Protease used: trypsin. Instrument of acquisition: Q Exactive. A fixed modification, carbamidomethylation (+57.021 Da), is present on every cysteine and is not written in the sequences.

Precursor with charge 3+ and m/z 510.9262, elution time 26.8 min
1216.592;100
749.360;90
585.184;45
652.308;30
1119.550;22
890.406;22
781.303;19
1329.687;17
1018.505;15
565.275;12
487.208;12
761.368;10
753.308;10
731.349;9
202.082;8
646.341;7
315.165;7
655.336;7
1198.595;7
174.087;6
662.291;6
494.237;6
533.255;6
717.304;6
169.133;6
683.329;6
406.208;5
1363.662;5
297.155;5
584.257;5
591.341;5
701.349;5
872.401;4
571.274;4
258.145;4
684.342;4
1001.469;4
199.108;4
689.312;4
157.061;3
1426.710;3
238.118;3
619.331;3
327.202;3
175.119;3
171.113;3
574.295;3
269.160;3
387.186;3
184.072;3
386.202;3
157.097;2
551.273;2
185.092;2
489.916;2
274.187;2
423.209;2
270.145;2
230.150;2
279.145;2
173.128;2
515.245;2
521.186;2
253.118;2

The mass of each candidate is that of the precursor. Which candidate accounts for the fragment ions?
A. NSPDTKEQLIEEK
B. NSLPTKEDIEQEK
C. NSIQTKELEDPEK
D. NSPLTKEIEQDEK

The answer is NSLPTKEDIEQEK, option B.

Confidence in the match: confident, 99%
Ions assigned: 533.255 -> y4; 646.341 -> y5 +I; 761.368 -> y6 +D; 890.406 -> y7 +E; 1018.505 -> y8 +K; 1119.550 -> y9 +T; 1216.592 -> y10 +P; 406.208 -> y10³⁺; 1329.687 -> y11 +L; 202.082 -> b2 +NS; 315.165 -> b3 +L; 258.145 -> y2-H2O; 386.202 -> y3-H2O; 387.186 -> y3-NH3; 515.245 -> y4-H2O; 872.401 -> y7-H2O; 1001.469 -> y8-NH3; 551.273 -> y9-H2O²⁺; 1198.595 -> y10-H2O; 184.072 -> b2-H2O; 297.155 -> b3-H2O; 174.087 -> a2; 171.113 -> int PT-CO; 199.108 -> int PT; 230.150 -> int TK; 327.202 -> int PTK; 571.274 -> int PTKED